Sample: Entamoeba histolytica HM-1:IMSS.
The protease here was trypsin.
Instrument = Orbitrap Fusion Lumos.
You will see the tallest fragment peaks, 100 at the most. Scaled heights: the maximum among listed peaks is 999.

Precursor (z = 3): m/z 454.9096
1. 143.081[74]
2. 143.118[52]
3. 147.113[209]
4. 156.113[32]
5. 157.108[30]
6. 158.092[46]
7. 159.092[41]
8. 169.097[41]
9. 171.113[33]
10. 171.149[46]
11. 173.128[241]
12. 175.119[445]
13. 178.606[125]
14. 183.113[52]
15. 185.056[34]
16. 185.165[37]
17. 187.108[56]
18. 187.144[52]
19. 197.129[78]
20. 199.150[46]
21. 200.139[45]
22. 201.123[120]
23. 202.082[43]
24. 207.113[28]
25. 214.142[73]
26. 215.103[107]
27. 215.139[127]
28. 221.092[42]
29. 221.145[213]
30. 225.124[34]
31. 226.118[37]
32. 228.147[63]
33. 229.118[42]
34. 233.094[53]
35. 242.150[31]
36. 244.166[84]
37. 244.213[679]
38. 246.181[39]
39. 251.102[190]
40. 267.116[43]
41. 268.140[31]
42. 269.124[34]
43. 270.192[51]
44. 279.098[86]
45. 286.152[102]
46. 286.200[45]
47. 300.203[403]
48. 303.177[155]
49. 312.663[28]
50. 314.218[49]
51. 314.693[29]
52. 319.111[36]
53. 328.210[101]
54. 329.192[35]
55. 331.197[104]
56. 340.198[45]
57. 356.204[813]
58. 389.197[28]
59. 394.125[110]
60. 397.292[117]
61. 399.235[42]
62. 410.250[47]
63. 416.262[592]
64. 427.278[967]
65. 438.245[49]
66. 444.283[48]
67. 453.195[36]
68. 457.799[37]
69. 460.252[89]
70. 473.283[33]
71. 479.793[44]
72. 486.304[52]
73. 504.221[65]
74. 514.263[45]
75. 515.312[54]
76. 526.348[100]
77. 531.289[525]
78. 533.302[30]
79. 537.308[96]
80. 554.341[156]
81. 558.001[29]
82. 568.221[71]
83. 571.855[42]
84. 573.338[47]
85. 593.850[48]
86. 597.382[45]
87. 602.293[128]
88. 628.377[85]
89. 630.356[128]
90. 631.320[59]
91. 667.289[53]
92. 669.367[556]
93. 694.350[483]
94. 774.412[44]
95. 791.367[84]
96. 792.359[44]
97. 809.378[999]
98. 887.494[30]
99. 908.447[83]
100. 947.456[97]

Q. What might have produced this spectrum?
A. RAQVVDYDLQR, very strong, 99%

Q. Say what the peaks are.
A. y1-H2O 157.108; y1-NH3 158.092; y1 175.119; b3 2+ 178.606; int. VD-CO 187.108; int. DL-CO 201.123; int. VD 215.103; b2 228.147; int. DL 229.118; int. LQ 242.150; int. DY-CO 251.102; int. DY 279.098; y2-NH3 286.152; y2 303.177; a3 328.210; b3 356.204; int. DYD 394.125; y3-NH3 399.235; y3 416.262; b4-NH3 438.245; y4-NH3 514.263; a5 526.348; y4 531.289; b5 554.341; b6 669.367; y5 694.350; y6-H2O 791.367; y6-NH3 792.359; y6 809.378; y7 908.447; b8 947.456

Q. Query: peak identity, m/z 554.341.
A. m/z 554.341 is identified as b5, representing the first 5 residues (RAQVV), charge 1+.